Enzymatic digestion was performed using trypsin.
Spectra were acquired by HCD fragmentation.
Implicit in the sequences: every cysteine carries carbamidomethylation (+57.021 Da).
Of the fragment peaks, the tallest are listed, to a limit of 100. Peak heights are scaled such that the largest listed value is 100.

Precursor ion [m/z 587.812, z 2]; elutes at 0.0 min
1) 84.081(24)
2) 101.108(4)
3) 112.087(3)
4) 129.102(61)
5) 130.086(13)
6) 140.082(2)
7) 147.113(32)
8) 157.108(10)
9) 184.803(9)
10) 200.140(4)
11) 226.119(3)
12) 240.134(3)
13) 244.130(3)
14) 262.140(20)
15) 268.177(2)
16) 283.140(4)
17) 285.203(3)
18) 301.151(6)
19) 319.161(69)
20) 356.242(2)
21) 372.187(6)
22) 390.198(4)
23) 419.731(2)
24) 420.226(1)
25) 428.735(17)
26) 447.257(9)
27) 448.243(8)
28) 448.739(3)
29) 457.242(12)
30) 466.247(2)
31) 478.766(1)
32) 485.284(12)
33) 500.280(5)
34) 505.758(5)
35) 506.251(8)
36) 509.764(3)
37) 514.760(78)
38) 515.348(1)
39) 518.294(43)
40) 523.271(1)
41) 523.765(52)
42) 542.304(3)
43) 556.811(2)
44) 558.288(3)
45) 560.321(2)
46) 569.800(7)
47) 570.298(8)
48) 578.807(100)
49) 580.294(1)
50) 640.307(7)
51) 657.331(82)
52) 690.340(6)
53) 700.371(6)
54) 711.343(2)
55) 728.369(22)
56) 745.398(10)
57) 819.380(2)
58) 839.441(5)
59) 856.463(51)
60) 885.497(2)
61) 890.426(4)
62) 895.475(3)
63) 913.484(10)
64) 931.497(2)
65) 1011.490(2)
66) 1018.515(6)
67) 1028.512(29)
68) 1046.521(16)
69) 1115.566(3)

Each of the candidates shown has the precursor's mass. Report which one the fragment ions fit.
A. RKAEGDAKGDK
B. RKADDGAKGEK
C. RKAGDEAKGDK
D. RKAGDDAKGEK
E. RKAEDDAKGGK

RKAEGDAKGDK, option A. b and y ion matches: 22 for A, 9 for B, 19 for C, 9 for D and 11 for E.

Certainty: high
Ions assigned: y1+ at 147.113, y2+ at 262.140, y3+ at 319.161, y4+ at 447.257, y5+ at 518.294, y7+ at 690.340, y8+ at 819.380, y9+ at 890.426, y10+ at 1018.515, y10++ at 509.764, b2+ at 285.203, b3+ at 356.242, b4+ at 485.284, b5+ at 542.304, b6+ at 657.331, b7+ at 728.369, b8+ at 856.463, b8++ at 428.735, b9+ at 913.484, b9++ at 457.242, b10+ at 1028.512, b10++ at 514.760, y1-H2O+ at 129.102, y1-NH3+ at 130.086, y2-H2O+ at 244.130, y3-H2O+ at 301.151, y5-H2O+ at 500.280, b2-NH3+ at 268.177, b6-NH3+ at 640.307, b7-NH3+ at 711.343, b8-NH3+ at 839.441, b8-H2O++ at 419.731, b8-NH3++ at 420.226, b9-H2O+ at 895.475, b9-H2O++ at 448.243, b10-NH3+ at 1011.490, b10-H2O++ at 505.758, b10-NH3++ at 506.251, a7+ at 700.371, parent-H2O++ at 578.807, KA internal at 200.140, GDAK internal at 372.187, imm. K-NH3 at 84.081, imm. K at 101.108, imm. R-NH3 at 112.087